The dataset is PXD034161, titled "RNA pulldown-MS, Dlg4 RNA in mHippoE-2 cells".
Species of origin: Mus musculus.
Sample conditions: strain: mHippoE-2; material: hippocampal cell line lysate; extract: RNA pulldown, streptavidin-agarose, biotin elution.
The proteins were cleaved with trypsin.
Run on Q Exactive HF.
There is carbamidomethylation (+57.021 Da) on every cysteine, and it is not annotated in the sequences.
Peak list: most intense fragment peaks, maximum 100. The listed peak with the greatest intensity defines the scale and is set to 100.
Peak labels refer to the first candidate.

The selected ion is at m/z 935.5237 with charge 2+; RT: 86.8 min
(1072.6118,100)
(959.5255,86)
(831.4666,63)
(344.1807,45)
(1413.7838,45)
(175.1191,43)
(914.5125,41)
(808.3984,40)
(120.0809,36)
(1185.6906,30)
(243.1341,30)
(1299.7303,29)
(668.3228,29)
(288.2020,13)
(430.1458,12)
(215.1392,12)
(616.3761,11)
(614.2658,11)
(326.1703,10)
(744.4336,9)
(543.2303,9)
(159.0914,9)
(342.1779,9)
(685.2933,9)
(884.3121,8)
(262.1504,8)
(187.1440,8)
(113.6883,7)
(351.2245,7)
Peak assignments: y1+ +R (175.1191); y2+ +L (288.2020); y5+ +SQL (616.3761); y6+ +Q (744.4336); y7+ +S (831.4666); y8+ +Q (959.5255); y9+ +L (1072.6118); y10+ +L (1185.6906); y11+ +N (1299.7303); y12+ +N (1413.7838); b2+ +LE (243.1341); b3+ +T (344.1807); b3-H2O+ (326.1703); b6-NH3+ (668.3228); a2+ (215.1392); int LNN (342.1779)
Best candidate: LETLNNLLQSQSQLLR (confidence 0.99)
Calculated mass: 1869.0320 Da | Mass error: +0.5 ppm | Protein match: Enkurin domain-containing protein 1 (Enkd1, Q7TSV9) | Residues whose order the peaks leave open: L1-E2, S12-L14